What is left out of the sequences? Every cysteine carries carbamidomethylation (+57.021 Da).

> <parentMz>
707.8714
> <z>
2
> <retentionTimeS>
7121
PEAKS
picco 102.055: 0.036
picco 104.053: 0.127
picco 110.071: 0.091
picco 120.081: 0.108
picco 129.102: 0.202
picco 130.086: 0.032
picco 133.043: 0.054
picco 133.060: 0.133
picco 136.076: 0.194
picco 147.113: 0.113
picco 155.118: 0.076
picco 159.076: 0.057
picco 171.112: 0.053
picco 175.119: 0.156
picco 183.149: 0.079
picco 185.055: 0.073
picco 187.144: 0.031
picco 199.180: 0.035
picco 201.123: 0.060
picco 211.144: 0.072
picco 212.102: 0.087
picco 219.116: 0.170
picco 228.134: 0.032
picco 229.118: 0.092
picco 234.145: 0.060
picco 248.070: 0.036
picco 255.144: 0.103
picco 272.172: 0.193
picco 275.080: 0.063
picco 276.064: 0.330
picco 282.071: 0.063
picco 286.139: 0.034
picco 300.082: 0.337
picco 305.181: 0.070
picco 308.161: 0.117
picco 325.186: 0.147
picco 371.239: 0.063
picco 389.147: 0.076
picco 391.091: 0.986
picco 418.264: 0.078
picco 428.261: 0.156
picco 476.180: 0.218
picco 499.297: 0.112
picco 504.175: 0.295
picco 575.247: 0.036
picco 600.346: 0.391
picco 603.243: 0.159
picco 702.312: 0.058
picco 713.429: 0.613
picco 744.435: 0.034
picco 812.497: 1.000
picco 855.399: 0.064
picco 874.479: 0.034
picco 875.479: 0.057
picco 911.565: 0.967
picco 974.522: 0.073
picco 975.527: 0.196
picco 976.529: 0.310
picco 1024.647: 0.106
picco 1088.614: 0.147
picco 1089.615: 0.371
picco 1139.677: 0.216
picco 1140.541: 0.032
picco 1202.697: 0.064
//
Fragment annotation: 133.043 [immonium C(cam)]; 175.119 [y1]; 201.123 [internal-DI-CO]; 228.134 [internal-AGV]; 229.118 [internal-DI]; 248.070 [a2]; 255.144 [y2-NH3]; 272.172 [y2]; 276.064 [b2]; 325.186 [internal-AGVP]; 371.239 [y3]; 389.147 [internal-CDI]; 391.091 [b3]; 428.261 [y4]; 476.180 [a4]; 499.297 [y5]; 504.175 [b4]; 575.247 [a5]; 600.346 [y6]; 603.243 [b5]; 702.312 [b6]; 713.429 [y7]; 812.497 [y8]; 911.565 [y9]; 1024.647 [y10]; 1139.677 [y11]
Call: DCDIVVITAGVPR
ID confidence: 99%
Mods: only the fixed ones
Formula: C60H103N17O20S
Calculated mass: 1413.7286 Da
Precursor mass error: -0.2 ppm
Matched intensity: 63%
Cleavages seen: 11 of 12
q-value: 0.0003
Neutral mass: 1413.728 Da
Order not fixed by the main ion series: D1-C2

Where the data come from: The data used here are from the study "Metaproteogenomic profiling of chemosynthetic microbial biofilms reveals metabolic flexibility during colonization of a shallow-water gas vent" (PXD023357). Metaproteogenomic study of filamentous chemosynthetic microbial biofilms at a shallow-water CO2/H2S gas vent, comparing a young biofilm (grown 4 days on glass slides) with an established filament community on rocks. One sample of each stage was analysed by label-free metaproteomics, with metagenomes used for protein identification. The sample: organism: microbial mat metagenome (Epsilon- and Gammaproteobacteria); material: filamentous microbial biofilm; setting: shallow-water marine gas vent, about 3 m depth; extract: total protein, Laemmli buffer and urea, in-gel trypsin digest; method: label-free nanoLC-MS/MS, C18, Q Exactive HF, data-dependent acquisition. Protein digestion was performed with trypsin.